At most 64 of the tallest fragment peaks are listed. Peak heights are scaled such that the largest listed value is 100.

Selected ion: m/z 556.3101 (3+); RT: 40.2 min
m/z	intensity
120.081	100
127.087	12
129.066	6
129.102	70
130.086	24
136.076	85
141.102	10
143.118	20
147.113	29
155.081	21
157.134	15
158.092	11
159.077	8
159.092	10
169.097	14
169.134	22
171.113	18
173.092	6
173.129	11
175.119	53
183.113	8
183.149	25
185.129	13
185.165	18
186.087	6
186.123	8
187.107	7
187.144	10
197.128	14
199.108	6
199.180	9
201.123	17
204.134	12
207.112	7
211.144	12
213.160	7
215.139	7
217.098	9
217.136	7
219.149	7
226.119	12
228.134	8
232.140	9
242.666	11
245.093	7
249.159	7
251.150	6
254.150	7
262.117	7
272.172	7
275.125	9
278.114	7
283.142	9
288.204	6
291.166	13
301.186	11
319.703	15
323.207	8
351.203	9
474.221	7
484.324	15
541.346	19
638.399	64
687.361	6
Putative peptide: VAGDKTDVSGVPGPVIR [high, 90%]
Chemical formula: C72H123N21O24 | Calculated mass: 1665.9050 Da | Precursor mass error: +2.1 ppm | Intensity explained: 25% | Bonds covered: 7 of 16 | Protein: Putative Nitrite reductase (NO-forming) (BN381_80376, R4Z731) | Location: 115-131 | Neutral mass: 1665.908 Da
Fragment annotation:
- 143.118: a2
- 158.092: y1-NH3
- 171.113: b2
- 175.119: y1
- 228.134: b3
- 242.666: y4++
- 254.150: int GVP
- 288.204: y2
- 319.703: y6++
- 351.203: int VPGP
- 484.324: y4
- 541.346: y5
- 638.399: y6

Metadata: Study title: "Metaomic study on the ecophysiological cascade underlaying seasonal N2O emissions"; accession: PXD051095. Bead-beating in TEAB/NaDOC/B-PER, TCA precipitation, urea, DTT/IAA, trypsin digestion, HLB SPE; nanoLC C18 150-min gradient on Q Exactive Plus, DDA top10 HCD. Recorded for this sample: organism: wastewater treatment plant microbial community; extract: total protein, tryptic peptides. Cleavage enzyme: trypsin. Instrument used: Q Exactive Plus. Fragmentation used: HCD.